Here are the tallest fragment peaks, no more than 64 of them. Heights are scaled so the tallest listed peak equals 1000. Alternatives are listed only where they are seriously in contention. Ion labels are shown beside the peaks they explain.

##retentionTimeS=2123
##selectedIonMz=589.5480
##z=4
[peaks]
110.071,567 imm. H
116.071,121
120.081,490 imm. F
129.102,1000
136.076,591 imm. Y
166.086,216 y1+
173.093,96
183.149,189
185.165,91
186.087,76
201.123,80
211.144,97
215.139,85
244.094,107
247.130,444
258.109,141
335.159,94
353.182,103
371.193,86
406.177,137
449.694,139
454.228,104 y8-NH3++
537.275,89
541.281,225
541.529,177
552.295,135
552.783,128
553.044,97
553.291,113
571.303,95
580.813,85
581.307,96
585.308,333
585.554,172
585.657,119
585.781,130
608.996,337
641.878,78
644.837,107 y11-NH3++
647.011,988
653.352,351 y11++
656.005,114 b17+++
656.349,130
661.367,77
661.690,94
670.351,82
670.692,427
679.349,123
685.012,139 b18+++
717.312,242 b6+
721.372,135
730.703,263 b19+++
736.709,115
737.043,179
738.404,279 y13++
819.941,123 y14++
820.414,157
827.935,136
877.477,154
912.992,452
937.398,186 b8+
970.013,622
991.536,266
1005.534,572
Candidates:
  TRDETNYGIPQRALRGHSHF: 90%
Molecular formula: C101H155N35O31; Calculated monoisotopic mass: 2354.1628 Da; Mass error: +0.0 ppm; Matched intensity: 27%; Bond coverage: 7 of 19; From protein: Small ribosomal subunit protein RACK1 (RACK1, P63244); Species: Homo sapiens

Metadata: The study's record names Escherichia coli and Homo sapiens. Experimental condition: strain: A549; material: cells. The peptides went into the measurement without being digested by a protease. Instrument used: Orbitrap Exploris 480. Fragmentation used: HCD.